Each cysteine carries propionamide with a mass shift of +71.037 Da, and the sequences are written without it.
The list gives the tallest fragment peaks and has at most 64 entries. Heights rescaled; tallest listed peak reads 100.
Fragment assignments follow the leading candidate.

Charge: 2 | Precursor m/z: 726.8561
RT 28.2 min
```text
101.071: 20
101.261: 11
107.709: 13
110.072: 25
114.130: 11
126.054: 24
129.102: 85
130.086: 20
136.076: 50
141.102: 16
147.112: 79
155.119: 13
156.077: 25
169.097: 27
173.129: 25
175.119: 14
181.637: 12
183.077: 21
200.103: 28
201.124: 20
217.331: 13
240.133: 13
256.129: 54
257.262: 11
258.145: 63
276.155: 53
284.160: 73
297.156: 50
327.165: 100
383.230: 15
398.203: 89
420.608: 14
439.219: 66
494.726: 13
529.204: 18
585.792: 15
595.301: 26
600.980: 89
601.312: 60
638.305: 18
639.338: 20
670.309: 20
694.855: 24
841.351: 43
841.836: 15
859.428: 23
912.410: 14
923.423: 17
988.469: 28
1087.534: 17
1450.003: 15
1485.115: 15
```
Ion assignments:
110.07 imm(H)
129.10 y(1)-H2O
130.09 y(1)-NH3
136.08 imm(Y)
147.11 y(1)
173.13 a(2)
201.12 b(2)
258.15 y(2)-H2O
276.16 y(2)
284.16 b(3)-H2O
383.23 b(4)-H2O
439.22 y(3)
639.34 y(5)
670.31 y(11)++
694.86 p-CH4SO++
859.43 y(7)-CH4SO
923.42 y(7)
988.47 y(8)-CH4SO
Putative IDs: {"LSTVEHM[Oxidation]TVYEK": 0.99}
Modified residues: oxidation on M7 | Chemical formula: C63H101N15O22S | Calculated monoisotopic mass: 1451.6966 Da | Mass error: +0.7 ppm | Bond coverage: 7 of 11 | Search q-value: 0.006 | From protein: Glycerophosphocholine cholinephosphodiesterase ENPP6 (ENPP6, Q6UWR7) | Location: 290-301 | Organism: Homo sapiens | Order not shown by the fragments: T3-E5, H6-M7, T8-V9

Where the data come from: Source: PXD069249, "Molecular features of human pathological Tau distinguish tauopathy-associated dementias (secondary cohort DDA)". The specimen is from Homo sapiens. Conditions of this sample: material: brain tissue, Brodmann area 39; extract: sarkosyl-insoluble fraction; clinical group: corticobasal degeneration. The enzyme used for digestion was trypsin. For these measurements the instrument was Q Exactive HF and fragmentation was done by HCD.